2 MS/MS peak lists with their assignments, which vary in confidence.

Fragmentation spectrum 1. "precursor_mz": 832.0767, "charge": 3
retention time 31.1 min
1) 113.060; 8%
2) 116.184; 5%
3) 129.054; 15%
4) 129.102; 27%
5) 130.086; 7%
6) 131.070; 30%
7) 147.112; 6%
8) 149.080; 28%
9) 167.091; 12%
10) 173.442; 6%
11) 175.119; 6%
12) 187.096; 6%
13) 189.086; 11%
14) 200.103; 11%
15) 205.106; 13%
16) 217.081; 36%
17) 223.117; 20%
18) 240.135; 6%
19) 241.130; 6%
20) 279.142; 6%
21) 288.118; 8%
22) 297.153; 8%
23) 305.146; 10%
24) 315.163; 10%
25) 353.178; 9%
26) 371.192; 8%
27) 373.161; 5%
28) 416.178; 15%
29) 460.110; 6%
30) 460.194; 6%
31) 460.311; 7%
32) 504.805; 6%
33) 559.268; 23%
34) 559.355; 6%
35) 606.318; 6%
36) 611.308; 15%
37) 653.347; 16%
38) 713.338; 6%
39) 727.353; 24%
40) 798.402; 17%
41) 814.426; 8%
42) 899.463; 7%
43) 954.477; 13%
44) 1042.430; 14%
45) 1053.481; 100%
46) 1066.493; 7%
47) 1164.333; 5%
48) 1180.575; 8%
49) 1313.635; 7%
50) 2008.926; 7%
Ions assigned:
y1-H2O 129.10
y1-NH3 130.09
y1 147.11
y3++ 167.09
a2 189.09
b2 217.08
int. APA 240.14
b3 288.12
y3-H2O 315.16
b4 416.18
y5 559.27
y7 727.35
y8 798.40
y10 954.48
y11-NH3 1066.49
y12 1180.58
b13 1313.64
Putative peptide: SEAQKPSEKAEAGPEGVAPAPEGEK isolated at M+1 0.90

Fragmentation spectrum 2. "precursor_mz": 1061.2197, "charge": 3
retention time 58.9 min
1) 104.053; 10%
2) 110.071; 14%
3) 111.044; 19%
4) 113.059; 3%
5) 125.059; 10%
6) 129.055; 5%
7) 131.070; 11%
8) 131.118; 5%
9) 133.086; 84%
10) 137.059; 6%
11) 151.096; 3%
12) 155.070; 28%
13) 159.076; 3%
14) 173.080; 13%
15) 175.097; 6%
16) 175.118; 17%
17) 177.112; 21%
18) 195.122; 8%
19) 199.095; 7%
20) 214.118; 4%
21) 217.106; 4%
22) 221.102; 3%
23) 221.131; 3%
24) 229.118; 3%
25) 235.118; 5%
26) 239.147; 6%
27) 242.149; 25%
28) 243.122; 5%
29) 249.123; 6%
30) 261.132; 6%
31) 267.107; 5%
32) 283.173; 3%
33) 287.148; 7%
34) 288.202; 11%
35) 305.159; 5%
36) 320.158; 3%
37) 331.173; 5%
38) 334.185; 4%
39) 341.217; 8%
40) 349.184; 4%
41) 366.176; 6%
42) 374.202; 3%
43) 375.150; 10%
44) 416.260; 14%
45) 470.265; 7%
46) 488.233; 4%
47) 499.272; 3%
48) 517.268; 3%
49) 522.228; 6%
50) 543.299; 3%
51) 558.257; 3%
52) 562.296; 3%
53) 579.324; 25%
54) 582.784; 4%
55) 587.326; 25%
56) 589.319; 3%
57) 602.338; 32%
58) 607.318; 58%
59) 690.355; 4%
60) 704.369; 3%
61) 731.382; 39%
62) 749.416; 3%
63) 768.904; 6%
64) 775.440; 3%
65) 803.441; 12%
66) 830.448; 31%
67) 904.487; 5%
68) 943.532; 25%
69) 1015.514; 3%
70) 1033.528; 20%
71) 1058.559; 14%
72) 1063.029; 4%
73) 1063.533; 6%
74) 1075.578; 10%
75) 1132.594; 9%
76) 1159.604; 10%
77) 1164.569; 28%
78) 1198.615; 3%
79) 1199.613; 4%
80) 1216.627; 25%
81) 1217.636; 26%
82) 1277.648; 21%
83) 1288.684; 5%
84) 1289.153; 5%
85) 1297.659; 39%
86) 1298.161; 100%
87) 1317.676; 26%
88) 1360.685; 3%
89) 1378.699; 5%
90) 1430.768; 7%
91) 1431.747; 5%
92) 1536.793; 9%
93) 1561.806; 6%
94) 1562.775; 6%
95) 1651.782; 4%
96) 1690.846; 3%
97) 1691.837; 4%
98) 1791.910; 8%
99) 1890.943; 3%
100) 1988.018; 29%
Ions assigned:
Imm-M 104.05
Imm-H 110.07
b2 242.15
int. HPV 334.19
b3 341.22
int. VEH 366.18
int. TGTD 375.15
b9++ 517.27
int. PVTEM 558.26
a5 579.32
b10++ 582.78
b5 607.32
b6 704.37
a7 775.44
b7 803.44
b8 904.49
b9-H2O 1015.51
b9 1033.53
b10 1164.57
b11 1277.65
b12-H2O 1360.69
b12 1378.70
b15 1651.78
Putative peptide: LQVEHPVTEMITGTDLVEW[Oxidation]QLRIAAGEK isolated at M+2 0.60

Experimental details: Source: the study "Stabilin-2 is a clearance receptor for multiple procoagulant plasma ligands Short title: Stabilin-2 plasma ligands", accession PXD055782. The sample was sourced from Homo sapiens. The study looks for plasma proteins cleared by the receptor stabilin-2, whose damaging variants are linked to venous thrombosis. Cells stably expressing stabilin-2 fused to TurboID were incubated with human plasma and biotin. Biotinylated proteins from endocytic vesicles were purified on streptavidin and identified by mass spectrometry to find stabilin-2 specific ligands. Sample details: material: cultured cells incubated with human plasma; treatment: human plasma and biotin (TurboID proximity labeling); extract: streptavidin pull-down of biotinylated proteins. The protease used was trypsin. Instrument and fragmentation method: Q Exactive, HCD.